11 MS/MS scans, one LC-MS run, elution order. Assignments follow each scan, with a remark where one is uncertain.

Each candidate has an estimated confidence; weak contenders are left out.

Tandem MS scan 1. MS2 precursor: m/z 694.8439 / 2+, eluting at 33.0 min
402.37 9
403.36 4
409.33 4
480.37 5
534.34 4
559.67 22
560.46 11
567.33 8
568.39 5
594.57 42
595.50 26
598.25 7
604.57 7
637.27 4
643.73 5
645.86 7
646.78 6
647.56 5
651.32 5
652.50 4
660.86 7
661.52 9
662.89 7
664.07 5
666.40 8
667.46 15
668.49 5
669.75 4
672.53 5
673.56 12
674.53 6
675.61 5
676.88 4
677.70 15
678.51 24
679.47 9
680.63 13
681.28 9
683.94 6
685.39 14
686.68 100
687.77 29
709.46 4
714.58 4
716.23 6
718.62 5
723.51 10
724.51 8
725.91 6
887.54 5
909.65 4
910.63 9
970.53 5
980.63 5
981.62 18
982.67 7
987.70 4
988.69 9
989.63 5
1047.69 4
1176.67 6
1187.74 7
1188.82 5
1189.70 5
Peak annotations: y(4) 402.37, b(4) 409.33, b(5) 480.37, y(10)^2+ 559.67, y(11)^2+ 594.57, b(6) or y(6) 666.40, y(7) 723.51, y(8) 909.65, y(9) 980.63, b(9) 987.70
Best match: VTAHAE(cam)GYTPSAK
Assignment confidence: leaning
Other contenders: n/a

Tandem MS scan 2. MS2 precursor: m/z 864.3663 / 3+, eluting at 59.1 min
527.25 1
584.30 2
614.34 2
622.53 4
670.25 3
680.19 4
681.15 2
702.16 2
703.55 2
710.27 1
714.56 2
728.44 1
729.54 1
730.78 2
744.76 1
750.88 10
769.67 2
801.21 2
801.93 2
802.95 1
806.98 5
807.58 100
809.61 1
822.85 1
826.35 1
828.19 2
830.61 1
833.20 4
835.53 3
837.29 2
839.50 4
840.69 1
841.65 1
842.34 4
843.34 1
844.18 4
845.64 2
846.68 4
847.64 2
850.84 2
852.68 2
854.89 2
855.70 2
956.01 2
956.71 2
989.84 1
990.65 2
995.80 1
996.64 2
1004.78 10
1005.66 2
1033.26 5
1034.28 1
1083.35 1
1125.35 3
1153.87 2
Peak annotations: b(7) 584.30, y(6) 614.34, y(12)^2+ 622.53, b(16)^2+ 703.55, y(20)^2+ 1004.78, y(23)^2+ 1125.35
Best match: GDP(ox)GPSGPP(ox)GPP(ox)GDDGERGDDGEVGPR
Assignment confidence: doubtful
Other contenders: n/a

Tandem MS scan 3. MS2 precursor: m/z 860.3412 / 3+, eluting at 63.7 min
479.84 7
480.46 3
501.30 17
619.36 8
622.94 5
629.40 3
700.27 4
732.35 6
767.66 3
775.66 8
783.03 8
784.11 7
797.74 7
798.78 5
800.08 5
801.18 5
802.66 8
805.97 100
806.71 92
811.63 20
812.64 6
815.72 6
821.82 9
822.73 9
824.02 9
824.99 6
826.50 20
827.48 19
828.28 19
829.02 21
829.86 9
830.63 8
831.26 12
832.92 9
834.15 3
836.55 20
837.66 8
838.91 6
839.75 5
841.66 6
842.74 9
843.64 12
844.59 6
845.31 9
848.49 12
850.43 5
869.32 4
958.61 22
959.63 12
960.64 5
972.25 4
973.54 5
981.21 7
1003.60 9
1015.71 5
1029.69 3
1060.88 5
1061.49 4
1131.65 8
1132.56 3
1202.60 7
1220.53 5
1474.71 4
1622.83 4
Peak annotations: y(8)^2+ 479.84, y(5) 619.36, y(6) 732.35, b(14)-18^2+ or b(14)-17^2+ 802.66, b(14)^2+ 811.63, y(15)^2+ or y(7)-18 843.64, y(8) 958.61, y(8) iso1 959.63, y(9) 1029.69, b(18)^2+ 1060.88, y(13) 1474.71
Best match: C(cam)DGERDC(cam)PDGSD(cam)EAPEIC(cam)PQSK
Assignment confidence: doubtful
Other contenders: C(cam)DGERDC(cam)PDGSDE(cam)APEIC(cam)PQSK (doubtful); C(cam)DGERDC(cam)PD(cam)GSDEAPEIC(cam)PQSK (doubtful); (cam)-C(cam)DGERDC(cam)PDGSDEAPEIC(cam)PQSK (doubtful)
Localization is not certain.

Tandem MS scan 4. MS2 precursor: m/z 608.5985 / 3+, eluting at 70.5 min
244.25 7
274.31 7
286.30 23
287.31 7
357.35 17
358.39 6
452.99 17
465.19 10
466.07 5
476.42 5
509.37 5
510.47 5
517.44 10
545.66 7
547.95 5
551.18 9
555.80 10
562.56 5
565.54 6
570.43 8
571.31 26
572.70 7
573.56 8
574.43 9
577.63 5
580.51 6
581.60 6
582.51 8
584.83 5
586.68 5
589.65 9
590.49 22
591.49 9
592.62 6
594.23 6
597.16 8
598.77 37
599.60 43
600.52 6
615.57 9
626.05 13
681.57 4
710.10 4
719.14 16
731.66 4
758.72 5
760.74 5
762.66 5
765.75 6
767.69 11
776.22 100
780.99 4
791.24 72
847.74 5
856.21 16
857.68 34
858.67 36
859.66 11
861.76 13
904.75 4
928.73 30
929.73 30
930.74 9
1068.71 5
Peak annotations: b(2) 274.31, y(8)^2+ 452.99, y(4) 476.42, y(9)^2+ 510.47, y(14)^3+ 571.31, b(4) 574.43, y(11)^2+ 626.05, y(12)^2+ 719.14, y(13)^2+ 776.22, y(14)^2+ 856.21
Best match: LC(cam)NE(cam)C(cam)ADGSFHLSTR
Assignment confidence: leaning
Other contenders: n/a

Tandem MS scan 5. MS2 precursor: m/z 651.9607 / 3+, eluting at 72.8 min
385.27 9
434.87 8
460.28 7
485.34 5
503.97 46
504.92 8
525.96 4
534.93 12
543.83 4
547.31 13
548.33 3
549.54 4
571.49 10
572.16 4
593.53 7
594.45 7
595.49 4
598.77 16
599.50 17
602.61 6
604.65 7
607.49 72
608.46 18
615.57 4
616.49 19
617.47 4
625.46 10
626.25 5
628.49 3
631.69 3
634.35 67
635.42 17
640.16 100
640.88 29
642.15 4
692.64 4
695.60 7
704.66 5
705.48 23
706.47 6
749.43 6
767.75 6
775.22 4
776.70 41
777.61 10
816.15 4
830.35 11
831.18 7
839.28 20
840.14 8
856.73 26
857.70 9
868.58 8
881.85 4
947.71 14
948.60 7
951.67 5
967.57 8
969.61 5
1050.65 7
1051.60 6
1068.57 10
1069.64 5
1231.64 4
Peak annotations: b(3)-18 385.27, y(7)^2+ 434.87, y(3) 460.28, y(8)^2+ 485.34, b(10)-18^2+ 534.93, b(10)^2+ 543.83, y(4) 547.31, y(4) iso1 548.33, b(5) or y(15)^3+ 571.49, b(11)-18^2+ or y(5)-18 616.49, b(11)^2+ 625.46, b(6) 628.49, y(5) 634.35, y(5) iso1 635.42, y(12)^2+ 692.64, y(6) 705.48, y(6) iso1 706.47, y(14)^2+ 776.70, y(15)^2+ 856.73, y(7) 868.58, y(8) 969.61, b(10)-18 1068.57, b(10)-18 iso1 1069.64, b(11)-18 1231.64
Best match: EIC(cam)PAGHGYTYASSD(cam)IR
Assignment confidence: leaning
Other contenders: n/a

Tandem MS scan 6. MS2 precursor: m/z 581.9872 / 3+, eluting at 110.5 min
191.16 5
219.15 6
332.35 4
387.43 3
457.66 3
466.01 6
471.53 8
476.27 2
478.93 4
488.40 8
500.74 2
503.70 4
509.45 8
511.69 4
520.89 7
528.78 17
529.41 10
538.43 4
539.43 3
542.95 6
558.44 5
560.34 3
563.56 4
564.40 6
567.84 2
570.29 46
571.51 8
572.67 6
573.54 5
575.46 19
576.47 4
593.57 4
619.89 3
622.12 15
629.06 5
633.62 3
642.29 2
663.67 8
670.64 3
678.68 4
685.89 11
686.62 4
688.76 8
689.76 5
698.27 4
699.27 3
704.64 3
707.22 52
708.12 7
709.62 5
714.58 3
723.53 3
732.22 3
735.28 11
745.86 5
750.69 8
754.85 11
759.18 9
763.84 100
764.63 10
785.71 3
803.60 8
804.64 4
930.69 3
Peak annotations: a(2) 191.16, b(2) 219.15, b(3) 332.35, y(3) 387.43, y(4) 488.40, y(13)^3+ 509.45, b(9)^2+ 528.78, y(5) 575.46, y(5) iso1 576.47, y(12)^2+ 707.22, y(13)-18^2+ or y(13)-17^2+ 754.85, y(13)^2+ 763.84, y(7) 803.60, y(7) iso1 804.64
Best match: AFLSSH(cam)LQDLSTIVR
Assignment confidence: leaning
Other contenders: n/a

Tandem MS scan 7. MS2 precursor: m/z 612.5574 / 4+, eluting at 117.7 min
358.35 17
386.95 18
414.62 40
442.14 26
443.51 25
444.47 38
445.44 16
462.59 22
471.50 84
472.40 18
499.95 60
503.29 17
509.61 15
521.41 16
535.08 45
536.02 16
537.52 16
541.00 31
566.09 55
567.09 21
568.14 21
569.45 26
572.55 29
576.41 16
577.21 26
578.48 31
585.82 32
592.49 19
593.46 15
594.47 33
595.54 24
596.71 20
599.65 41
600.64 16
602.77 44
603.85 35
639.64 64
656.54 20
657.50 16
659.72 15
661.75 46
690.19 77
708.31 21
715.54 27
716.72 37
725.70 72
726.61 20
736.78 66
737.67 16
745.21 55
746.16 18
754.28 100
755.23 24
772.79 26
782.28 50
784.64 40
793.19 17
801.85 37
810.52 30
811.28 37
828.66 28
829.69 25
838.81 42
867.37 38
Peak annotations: b(6)^2+ 358.35, b(8)^2+ 471.50, y(10)^2+ 566.09, y(15)^3+ 578.48, b(10)^2+ 585.82, y(11)^2+ 639.64, y(12)^2+ 690.19, y(13)^2+ 754.28, b(13)^2+ 801.85, y(14)^2+ or b(7)-18 810.52, y(15)^2+ 867.37
Best match: DKDQEVLLQTFLD(cam)DASPGDKR
Assignment confidence: doubtful
Other contenders: DKDQEVLLQTFLDD(cam)ASPGDKR (doubtful); DKDQEVLLQTFLDDASPGD(cam)KR (doubtful)
Localization is not certain.

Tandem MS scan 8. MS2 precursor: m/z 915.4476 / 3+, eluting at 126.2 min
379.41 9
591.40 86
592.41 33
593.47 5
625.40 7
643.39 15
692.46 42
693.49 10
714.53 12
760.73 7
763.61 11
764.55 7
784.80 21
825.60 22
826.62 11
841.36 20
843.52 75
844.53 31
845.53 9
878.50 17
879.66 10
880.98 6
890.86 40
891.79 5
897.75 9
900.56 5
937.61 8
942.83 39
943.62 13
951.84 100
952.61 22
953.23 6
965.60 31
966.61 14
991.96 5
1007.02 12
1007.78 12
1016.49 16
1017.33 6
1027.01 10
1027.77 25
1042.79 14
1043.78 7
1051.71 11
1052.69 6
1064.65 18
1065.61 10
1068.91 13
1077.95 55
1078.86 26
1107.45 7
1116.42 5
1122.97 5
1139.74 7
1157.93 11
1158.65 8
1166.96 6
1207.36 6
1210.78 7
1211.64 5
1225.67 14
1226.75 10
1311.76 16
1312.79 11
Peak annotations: y(3) 379.41, y(5) 591.40, y(5) iso1 592.41, b(6)-18 625.40, b(6) 643.39, y(6) 692.46, y(6) iso1 693.49, b(7) 714.53, y(14)^2+ 760.73, y(7) 763.61, y(7) iso1 764.55, b(14)^2+ 784.80, b(15)^2+ 841.36, b(8) 843.52, b(8) iso1 844.53, y(8) 878.50, y(8) iso1 879.66, b(16)^2+ 890.86, y(17)^2+ 951.84, y(9) 965.60, y(9) iso1 966.61, b(19)^2+ 1027.01, y(19)-18^2+ 1042.79, y(19)^2+ 1051.71, y(10) 1064.65, y(10) iso1 1065.61, b(20)^2+ 1077.95, y(20)^2+ 1116.42, y(22)-18^2+ 1207.36, b(11) 1225.67, b(11) iso1 1226.75
Best match: AEIVTEAEPE(cam)VDNLLVSDATPDGFR
Assignment confidence: leaning
Other contenders: AEIVTEAEPEVD(cam)NLLVSDATPDGFR (doubtful)
Localization is not certain.

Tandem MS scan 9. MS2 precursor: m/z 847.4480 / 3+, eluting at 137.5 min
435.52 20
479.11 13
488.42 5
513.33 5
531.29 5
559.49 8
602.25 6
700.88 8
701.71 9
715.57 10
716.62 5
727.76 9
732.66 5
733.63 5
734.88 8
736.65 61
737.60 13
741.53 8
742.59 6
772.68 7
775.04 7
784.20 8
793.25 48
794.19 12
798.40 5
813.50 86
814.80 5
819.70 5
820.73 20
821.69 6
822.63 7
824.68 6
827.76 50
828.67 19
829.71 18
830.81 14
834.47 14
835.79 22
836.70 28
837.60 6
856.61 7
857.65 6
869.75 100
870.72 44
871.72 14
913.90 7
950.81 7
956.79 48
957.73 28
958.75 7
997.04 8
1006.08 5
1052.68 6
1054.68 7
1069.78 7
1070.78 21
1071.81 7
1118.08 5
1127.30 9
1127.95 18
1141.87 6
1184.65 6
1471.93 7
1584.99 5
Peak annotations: y(9)^2+ 435.52, y(10)^2+ 479.11, y(4) 488.42, b(5) 531.29, y(5) 559.49, b(14)^2+ 700.88, y(7) 715.57, y(7) iso1 716.62, b(15)-18^2+ or y(16)-17^2+ 727.76, b(7) 741.53, y(8) 772.68, b(17)-18^2+ 827.76, b(17)^2+ 836.70, b(8) 856.61, y(9) 869.75, y(9) iso1 870.72, b(19)^2+ 913.90, y(10) 956.79, y(11) 1069.78, b(10) or b(23)^2+ 1070.78, b(24)^2+ 1127.30, b(15) 1471.93, b(16) 1584.99
Best match: (cam)-VTASDPLDTLGSEGALSPGGVASLLR
Assignment confidence: tentative
Other contenders: VTASD(cam)PLDTLGSEGALSPGGVASLLR (doubtful)
Localization is not certain.

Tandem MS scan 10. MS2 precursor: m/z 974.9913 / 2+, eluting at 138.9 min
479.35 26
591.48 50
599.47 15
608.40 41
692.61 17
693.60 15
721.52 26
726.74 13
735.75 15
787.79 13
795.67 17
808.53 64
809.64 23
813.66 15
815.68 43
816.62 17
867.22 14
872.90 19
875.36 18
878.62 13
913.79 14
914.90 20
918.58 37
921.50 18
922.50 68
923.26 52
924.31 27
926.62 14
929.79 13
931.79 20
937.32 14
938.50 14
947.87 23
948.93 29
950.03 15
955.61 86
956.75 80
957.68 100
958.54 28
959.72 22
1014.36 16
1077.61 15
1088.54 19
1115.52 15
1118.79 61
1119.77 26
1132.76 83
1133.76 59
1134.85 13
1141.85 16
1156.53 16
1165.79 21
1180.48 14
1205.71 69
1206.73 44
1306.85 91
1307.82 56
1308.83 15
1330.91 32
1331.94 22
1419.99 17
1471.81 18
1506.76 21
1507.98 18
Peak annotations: y(5) 608.40, y(6) 721.52, y(7) 808.53, y(7) iso1 809.64, y(16)^2+ 918.58, y(8) 955.61, y(9) 1118.79, y(9) iso1 1119.77, y(10) 1205.71, y(10) iso1 1206.73, y(11) 1306.85, y(11) iso1 1307.82, y(13) 1506.76
Best match: LSLESLTSYFSIE(cam)SSTK
Assignment confidence: tentative
Other contenders: LSLESLTSYFSIESSTK(cam) (doubtful)
Localization is not certain.

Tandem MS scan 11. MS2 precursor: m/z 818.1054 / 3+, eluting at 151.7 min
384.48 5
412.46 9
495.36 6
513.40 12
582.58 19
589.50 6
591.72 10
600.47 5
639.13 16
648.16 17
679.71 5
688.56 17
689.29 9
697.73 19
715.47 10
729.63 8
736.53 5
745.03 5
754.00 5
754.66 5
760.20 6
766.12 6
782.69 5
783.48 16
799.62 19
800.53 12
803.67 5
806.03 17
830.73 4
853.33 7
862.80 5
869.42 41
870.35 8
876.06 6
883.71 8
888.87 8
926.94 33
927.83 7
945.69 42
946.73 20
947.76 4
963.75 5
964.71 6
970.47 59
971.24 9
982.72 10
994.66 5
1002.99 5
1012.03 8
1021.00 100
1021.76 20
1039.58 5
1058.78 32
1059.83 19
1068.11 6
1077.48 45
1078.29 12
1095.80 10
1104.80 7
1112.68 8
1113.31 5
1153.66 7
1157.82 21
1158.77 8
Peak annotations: b(5) 412.46, b(6)-18 495.36, b(6) 513.40, y(5) 589.50, b(7) 600.47, b(15)^2+ 689.29, b(8) 715.47, y(17)^2+ 869.42, b(10) 883.71, y(18)^2+ 926.94, y(19)^2+ 970.47, b(11) 982.72, y(20)^2+ 1021.00, b(22)^2+ 1039.58, y(21)^2+ 1077.48, y(22)^2+ 1113.31, b(24)^2+ 1153.66, y(11)-18 1157.82, y(11)-18 iso1 1158.77
Best match: GVAALTSDPAVQ(-nh3)AIVLDTASDVLDK
Assignment confidence: doubtful
Other contenders: n/a

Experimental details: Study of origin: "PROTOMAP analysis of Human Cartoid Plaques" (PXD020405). The sample originates from Homo sapiens. Sample conditions: material: carotid atherosclerotic plaque tissue; clinical group: carotid atherosclerosis; method: SDS-PAGE in-gel tryptic digest, label-free LC-MS/MS; fraction: gel band 1. For digestion, trypsin was used. For these spectra the fragmentation method was CID. Low-resolution MS/MS; allow 0.5 m/z on fragment masses.